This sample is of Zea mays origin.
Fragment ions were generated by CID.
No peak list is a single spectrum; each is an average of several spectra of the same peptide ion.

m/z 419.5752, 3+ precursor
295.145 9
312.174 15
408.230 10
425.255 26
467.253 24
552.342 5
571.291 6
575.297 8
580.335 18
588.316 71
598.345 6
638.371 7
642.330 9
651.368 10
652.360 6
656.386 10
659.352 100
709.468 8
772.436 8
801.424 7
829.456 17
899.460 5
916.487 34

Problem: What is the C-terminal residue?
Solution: Arginine (R).

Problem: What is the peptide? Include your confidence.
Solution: QVLSGIAYLHR
Estimated probability: 0.99
Alternative assignments: none close

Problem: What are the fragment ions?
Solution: {"y2-NH3": 295.15, "y2": 312.17, "y3-NH3": 408.23, "y3": 425.26, "b5-H2O": 467.25, "y4-NH3": 571.29, "b6-H2O": 580.34, "y4": 588.32, "b6": 598.35, "y5-NH3": 642.33, "b7-H2O": 651.37, "b7-NH3": 652.36, "y5": 659.35, "y6": 772.44, "y7": 829.46, "y8-NH3": 899.46, "y8": 916.49}

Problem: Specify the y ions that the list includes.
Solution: y2, y3, y4, y5, y6, y7 and y8.

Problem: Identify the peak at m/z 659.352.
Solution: The identity of the m/z 659.352 peak is y5: the last 5 residues (AYLHR), charge 1+.